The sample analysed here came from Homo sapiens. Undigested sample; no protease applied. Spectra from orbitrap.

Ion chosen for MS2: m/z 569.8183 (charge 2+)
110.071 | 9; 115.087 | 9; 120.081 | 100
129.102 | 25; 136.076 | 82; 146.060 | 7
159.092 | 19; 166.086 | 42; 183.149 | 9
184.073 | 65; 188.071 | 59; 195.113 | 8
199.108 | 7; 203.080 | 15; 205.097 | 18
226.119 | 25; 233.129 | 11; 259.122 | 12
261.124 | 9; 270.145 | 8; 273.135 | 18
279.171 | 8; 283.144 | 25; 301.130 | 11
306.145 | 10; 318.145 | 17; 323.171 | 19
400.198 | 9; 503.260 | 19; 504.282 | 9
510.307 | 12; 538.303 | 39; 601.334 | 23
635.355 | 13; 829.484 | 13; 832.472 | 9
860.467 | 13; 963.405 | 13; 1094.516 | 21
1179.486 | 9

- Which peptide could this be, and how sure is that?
  KYFVPPQLF
Reliability: 99%

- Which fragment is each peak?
  120.08  imm F
136.08  imm Y
166.09  y1+
279.17  y2+
323.17  int PPQ
504.28  y4+
510.31  a4+
538.30  b4+
601.33  y5+
635.36  b5+
832.47  a7+
860.47  b7+